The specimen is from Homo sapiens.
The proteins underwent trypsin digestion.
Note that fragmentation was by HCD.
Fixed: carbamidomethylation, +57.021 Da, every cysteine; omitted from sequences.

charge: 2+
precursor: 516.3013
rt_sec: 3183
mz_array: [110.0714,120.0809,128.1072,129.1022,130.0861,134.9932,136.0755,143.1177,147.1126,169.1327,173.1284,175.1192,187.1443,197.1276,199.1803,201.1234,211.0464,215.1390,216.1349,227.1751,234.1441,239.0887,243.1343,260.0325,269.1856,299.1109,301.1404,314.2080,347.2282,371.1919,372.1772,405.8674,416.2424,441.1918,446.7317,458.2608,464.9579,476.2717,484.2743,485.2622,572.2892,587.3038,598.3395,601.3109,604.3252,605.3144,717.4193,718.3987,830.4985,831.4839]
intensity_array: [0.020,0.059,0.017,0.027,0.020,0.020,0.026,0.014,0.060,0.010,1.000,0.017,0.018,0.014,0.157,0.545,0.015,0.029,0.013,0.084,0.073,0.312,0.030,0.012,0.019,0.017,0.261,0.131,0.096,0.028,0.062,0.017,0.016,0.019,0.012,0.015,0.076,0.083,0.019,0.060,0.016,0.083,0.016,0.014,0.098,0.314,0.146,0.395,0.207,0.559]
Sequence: SLLIQ(+0.98)ELSK (0.99)
Calculated mass: 1030.5910 Da | Error: -2.9 ppm | Bonds covered: 7 of 8 | Species: Homo sapiens | Residues whose order the peaks leave open: S1-L2
Fragment assignments: y1-H2O = 129.1022 | y1-NH3 = 130.0861 | y1 = 147.1126 | a2 = 173.1284 | int. LL-CO = 199.1803 | b2 = 201.1234 | int. IQ(+0.98)-CO = 215.1390 | y2-H2O = 216.1349 | int. LL = 227.1751 | y2 = 234.1441 | int. IQ(+0.98) = 243.1343 | b3 = 314.2080 | y3 = 347.2282 | int. IQ(+0.98)E = 372.1772 | y7 2+ = 416.2424 | y4-H2O = 458.2608 | y4 = 476.2717 | int. LIQ(+0.98)E = 485.2622 | y5-H2O = 587.3038 | y5 = 605.3144 | y6 = 718.3987 | y7 = 831.4839